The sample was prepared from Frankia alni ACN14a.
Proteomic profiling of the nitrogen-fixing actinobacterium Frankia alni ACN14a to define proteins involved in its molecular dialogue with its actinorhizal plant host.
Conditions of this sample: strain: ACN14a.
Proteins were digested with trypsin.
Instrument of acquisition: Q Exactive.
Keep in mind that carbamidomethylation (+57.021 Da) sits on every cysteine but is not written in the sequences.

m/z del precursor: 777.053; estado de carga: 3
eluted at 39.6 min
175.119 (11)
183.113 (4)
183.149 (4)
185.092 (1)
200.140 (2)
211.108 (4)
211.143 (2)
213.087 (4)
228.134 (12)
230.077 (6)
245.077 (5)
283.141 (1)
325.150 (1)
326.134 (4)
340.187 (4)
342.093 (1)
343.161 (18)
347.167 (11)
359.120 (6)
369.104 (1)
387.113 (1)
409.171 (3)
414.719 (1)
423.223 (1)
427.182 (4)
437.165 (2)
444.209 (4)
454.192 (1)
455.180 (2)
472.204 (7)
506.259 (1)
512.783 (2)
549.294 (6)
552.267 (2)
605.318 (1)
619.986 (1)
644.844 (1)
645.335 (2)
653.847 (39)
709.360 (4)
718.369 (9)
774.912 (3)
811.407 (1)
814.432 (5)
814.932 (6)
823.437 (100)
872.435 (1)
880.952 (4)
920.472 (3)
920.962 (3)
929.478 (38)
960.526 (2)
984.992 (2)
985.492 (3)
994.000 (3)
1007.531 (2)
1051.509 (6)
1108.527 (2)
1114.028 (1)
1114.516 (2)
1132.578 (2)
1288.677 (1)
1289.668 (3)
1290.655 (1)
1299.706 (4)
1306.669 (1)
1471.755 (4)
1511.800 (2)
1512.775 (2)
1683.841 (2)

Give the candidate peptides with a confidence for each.
LNDEPDPIEPGQPVPLRDGDR
Confidence: 0.99

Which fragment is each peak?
{"175.12": "y1", "347.17": "y3", "414.72": "y7²⁺", "512.78": "y9²⁺", "605.32": "y11²⁺", "653.85": "y12²⁺", "718.37": "y13²⁺", "774.91": "y14²⁺", "823.44": "y15²⁺", "880.95": "y16²⁺", "929.48": "y17²⁺", "994.00": "y18²⁺", "1051.51": "y19²⁺", "1108.53": "y20²⁺", "228.13": "b2", "343.16": "b3", "472.20": "b4", "811.41": "y7-NH3", "1007.53": "y9-NH3", "1288.68": "y12-H2O", "1289.67": "y12-NH3", "644.84": "y12-H2O²⁺", "645.34": "y12-NH3²⁺", "709.36": "y13-H2O²⁺", "814.43": "y15-H2O²⁺", "814.93": "y15-NH3²⁺", "872.44": "y16-NH3²⁺", "920.47": "y17-H2O²⁺", "920.96": "y17-NH3²⁺", "984.99": "y18-H2O²⁺", "985.49": "y18-NH3²⁺", "211.11": "b2-NH3", "325.15": "b3-H2O", "326.13": "b3-NH3", "454.19": "b4-H2O", "455.18": "b4-NH3", "200.14": "a2", "444.21": "a4", "183.15": "PI-CO internal", "185.09": "PD-CO internal", "211.14": "PI internal", "213.09": "PD internal", "230.08": "ND internal", "245.08": "DE internal", "283.14": "PGQ internal", "340.19": "PIE internal", "359.12": "NDE internal", "423.22": "PDPI internal", "552.27": "PDPIE internal"}